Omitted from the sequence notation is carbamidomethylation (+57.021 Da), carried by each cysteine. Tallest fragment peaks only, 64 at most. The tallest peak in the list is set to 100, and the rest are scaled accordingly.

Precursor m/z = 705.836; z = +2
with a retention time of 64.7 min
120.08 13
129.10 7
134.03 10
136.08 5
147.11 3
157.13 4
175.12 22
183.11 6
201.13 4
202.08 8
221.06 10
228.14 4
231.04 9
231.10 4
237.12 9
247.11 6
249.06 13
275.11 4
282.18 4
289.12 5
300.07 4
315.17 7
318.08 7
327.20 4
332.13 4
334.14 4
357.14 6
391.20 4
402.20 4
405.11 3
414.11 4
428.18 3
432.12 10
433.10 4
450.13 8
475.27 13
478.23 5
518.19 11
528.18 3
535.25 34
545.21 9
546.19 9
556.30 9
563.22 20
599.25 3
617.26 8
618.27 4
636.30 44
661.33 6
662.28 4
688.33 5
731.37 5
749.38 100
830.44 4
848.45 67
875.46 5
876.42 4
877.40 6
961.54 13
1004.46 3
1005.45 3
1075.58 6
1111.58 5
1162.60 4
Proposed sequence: CSSN[Deamidated]LVLTGSSER
Chance of being right: 99%
Alternative assignments: none
Formula: C55H95N17O24S
From protein: Complement C2 (C2, P06681)
Protein positions: 177-189
Taxon: Homo sapiens
Precursor neutral mass: 1409.657 Da
Stretches of unproven order: C1-N4, S11-E12
Fragment assignments: 175.12 is y1, 391.20 is y3, 432.12 is b4-H2O, 433.10 is b4-NH3, 450.13 is b4, 478.23 is y4, 535.25 is y5, 545.21 is b5-H2O, 546.19 is b5-NH3, 563.22 is b5, 636.30 is y6, 731.37 is y7-H2O, 749.38 is y7, 830.44 is y8-H2O, 848.45 is y8, 876.42 is b8, 961.54 is y9

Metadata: The material is from Homo sapiens. Sample details: method: Q Exactive, LC-MS/MS. Proteins were proteolysed with trypsin. Frag. method: HCD.